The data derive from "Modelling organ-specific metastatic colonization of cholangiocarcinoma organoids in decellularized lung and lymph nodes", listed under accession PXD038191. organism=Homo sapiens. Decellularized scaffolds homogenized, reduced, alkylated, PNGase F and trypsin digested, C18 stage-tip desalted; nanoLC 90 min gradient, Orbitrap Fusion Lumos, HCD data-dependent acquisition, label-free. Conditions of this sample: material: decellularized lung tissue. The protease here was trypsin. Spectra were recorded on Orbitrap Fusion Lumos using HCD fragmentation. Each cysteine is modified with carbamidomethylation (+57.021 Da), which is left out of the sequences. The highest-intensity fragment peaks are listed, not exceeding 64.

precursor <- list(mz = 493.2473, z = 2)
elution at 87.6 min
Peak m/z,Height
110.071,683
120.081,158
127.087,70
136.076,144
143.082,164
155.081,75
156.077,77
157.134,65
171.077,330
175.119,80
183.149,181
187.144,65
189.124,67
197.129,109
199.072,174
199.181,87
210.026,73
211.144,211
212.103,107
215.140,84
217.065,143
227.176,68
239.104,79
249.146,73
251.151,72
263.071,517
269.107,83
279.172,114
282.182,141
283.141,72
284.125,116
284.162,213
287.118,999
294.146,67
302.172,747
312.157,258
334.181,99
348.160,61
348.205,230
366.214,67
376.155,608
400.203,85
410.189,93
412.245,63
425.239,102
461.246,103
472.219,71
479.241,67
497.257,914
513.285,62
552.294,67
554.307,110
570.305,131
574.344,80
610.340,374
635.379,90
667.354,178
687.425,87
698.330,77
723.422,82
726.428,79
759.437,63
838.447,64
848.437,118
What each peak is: {"287.118": "y2+", "497.257": "y4+", "110.071": "imm H", "376.155": "b3+", "263.071": "b2+", "610.340": "y5+", "312.157": "b3-CH4SO+", "348.205": "internal PLH", "199.072": "b2-CH4SO+", "461.246": "prec-CH4SO++", "425.239": "b4-CH4SO+", "635.379": "b6-CH4SO+", "400.203": "y3+", "269.107": "y2-H2O+", "723.422": "y6+", "479.241": "y4-H2O+", "838.447": "y7+", "348.160": "a3+"}
Shortlist:
1. M(ox)DLLPLHM | firm
Formula: C43H72N10O12S2
Backbone bonds with an ion: 6 of 7
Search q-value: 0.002
Species: Homo sapiens
Stretches of unproven order: H7-M8